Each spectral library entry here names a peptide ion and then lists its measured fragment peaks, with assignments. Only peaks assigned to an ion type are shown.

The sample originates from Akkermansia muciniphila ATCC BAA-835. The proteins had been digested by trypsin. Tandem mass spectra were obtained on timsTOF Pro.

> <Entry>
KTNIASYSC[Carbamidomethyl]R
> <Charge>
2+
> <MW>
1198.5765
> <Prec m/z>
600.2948
ProductMz  intensity  Ion
1199.5803  100        parent
1071.4869  4          y9
970.4340   5          y8
856.3883   6          y7
743.3095   15         y6
672.2755   4          y5
585.2446   2          y4
528.3140   1          b5
Est. probability: 0.99

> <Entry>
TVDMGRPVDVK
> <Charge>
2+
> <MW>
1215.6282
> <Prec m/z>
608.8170
ProductMz  intensity  Ion
1216.6323  100        parent
1070.5244  3          b10
1016.5197  14         y9
999.4943   1          y9-NH3
971.4631   13         b9
901.4920   6          y8
856.4383   1          b8
770.4484   4          y7
660.3127   1          b6
599.8135   2          parent-H2O 2+
558.2930   2          y10 2+
557.3270   2          y5
316.1500   2          b3
246.1831   4          y2
Est. probability: 0.99